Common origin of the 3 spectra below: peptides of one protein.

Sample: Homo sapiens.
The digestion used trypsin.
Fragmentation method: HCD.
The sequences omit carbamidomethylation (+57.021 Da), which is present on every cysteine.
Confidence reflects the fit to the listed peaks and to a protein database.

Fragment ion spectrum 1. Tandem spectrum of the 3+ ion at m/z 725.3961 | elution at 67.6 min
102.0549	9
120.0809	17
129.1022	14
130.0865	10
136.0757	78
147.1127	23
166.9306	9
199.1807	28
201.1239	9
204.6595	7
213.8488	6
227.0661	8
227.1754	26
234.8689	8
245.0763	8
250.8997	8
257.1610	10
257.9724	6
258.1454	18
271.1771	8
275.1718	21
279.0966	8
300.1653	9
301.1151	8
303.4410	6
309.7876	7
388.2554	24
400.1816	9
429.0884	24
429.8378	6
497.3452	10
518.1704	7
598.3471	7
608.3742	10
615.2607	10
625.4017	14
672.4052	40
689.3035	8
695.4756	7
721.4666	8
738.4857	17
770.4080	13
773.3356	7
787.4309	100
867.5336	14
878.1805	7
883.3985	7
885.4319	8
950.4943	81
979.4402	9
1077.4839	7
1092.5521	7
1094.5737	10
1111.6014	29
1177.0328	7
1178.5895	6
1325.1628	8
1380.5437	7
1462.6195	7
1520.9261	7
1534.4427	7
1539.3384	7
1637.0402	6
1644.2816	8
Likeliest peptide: [+43.0058]-IIVKQLEEDLYDGQVLQK
ID confidence: high
Peak assignments:
147.1127 → y_1
275.1718 → y_2
388.2554 → y_3
672.4052 → y_6
787.4309 → y_7
950.4943 → y_8
497.3452 → b_4
625.4017 → b_5
738.4857 → b_6
867.5336 → b_7
1111.6014 → b_9
130.0865 → y_1-NH3
257.1610 → y_2-H2O
258.1454 → y_2-NH3
770.4080 → y_7-NH3
608.3742 → b_5-NH3
721.4666 → b_6-NH3
1094.5737 → b_9-NH3
129.1022 → a_1
227.0661 → ED-H2O internal
245.0763 → ED internal
279.0966 → YD internal
301.1151 → DGQ internal
400.1816 → DGQV internal
102.0549 → Imm-E
136.0757 → Imm-Y

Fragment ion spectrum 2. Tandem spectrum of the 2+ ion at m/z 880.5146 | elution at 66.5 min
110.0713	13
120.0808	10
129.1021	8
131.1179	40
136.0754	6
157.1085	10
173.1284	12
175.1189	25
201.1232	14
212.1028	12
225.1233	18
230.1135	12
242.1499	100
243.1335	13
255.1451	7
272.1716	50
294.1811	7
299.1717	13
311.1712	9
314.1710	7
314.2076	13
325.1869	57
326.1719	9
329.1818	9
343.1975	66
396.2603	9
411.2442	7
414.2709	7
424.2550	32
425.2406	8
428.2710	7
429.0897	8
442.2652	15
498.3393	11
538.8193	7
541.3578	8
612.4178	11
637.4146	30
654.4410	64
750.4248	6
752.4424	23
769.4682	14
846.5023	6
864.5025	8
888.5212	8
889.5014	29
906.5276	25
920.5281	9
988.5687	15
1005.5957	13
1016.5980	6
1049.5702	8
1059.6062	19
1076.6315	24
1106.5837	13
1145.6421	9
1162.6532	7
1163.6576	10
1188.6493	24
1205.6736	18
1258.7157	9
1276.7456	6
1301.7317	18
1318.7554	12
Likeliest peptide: LQTVLEAVHDLLRPR
ID confidence: high
Peak assignments:
175.1189 → y_1
272.1716 → y_2
428.2710 → y_3
541.3578 → y_4
654.4410 → y_5
769.4682 → y_6
906.5276 → y_7
1005.5957 → y_8
1076.6315 → y_9
538.8193 → y_9^2
1205.6736 → y_10
1318.7554 → y_11
242.1499 → b_2
343.1975 → b_3
442.2652 → b_4
1106.5837 → b_10
157.1085 → y_1-H2O
255.1451 → y_2-NH3
411.2442 → y_3-NH3
637.4146 → y_5-NH3
752.4424 → y_6-NH3
888.5212 → y_7-H2O
889.5014 → y_7-NH3
988.5687 → y_8-NH3
1059.6062 → y_9-NH3
1188.6493 → y_10-NH3
1301.7317 → y_11-NH3
225.1233 → b_2-NH3
325.1869 → b_3-H2O
326.1719 → b_3-NH3
424.2550 → b_4-H2O
425.2406 → b_4-NH3
414.2709 → a_4
173.1284 → TV-CO internal
201.1232 → TV internal
212.1028 → QT-H2O internal
230.1135 → QT internal
243.1335 → LE internal
311.1712 → QTV-H2O internal
314.1710 → LEA internal
314.2076 → TVL internal
329.1818 → QTV internal
110.0713 → Imm-H

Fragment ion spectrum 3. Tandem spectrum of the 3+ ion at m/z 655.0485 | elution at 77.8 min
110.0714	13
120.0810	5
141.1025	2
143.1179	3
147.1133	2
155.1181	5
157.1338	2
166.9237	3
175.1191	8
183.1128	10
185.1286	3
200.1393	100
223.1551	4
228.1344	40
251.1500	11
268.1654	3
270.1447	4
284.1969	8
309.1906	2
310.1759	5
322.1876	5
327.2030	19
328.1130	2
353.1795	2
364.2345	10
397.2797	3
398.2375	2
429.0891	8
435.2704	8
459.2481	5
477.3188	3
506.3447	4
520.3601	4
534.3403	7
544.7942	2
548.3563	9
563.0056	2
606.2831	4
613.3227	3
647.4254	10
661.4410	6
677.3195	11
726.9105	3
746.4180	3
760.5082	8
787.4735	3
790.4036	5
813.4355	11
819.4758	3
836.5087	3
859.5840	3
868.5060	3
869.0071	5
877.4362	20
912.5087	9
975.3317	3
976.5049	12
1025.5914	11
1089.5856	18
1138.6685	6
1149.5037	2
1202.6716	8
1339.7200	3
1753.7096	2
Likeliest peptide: NLVAILHLLVSLAM[+15.9949]HFR
ID confidence: high
Peak assignments:
175.1191 → y_1
322.1876 → y_2
459.2481 → y_3
606.2831 → y_4
677.3195 → y_5
790.4036 → y_6
877.4362 → y_7
976.5049 → y_8
1089.5856 → y_9
1202.6716 → y_10
1339.7200 → y_11
726.9105 → y_12^2
868.5060 → y_15^2
228.1344 → b_2
327.2030 → b_3
398.2375 → b_4
613.3227 → y_5-CH4SO
813.4355 → y_7-CH4SO
912.5087 → y_8-CH4SO
1025.5914 → y_9-CH4SO
1138.6685 → y_10-CH4SO
836.5087 → y_15-CH4SO^2
309.1906 → b_3-H2O
310.1759 → b_3-NH3
200.1393 → a_2
157.1338 → AI-CO internal
185.1286 → AI internal
223.1551 → LH-CO internal
251.1500 → LH internal
284.1969 → LVA internal
364.2345 → ILH internal
397.2797 → LVAI internal
435.2704 → AILH internal
477.3188 → ILHL internal
110.0714 → Imm-H
120.0810 → Imm-F
869.0071 → y_15^2 isotope

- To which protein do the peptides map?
  Beta-parvin (PARVB, Q9HBI1).

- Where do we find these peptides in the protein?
  IIVKQLEEDLYDGQVLQK (106-123), LQTVLEAVHDLLRPR (149-163), NLVAILHLLVSLAMHFR (178-194).

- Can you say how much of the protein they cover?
  The peptides cover 50 of the 364 residues, i.e. 14%.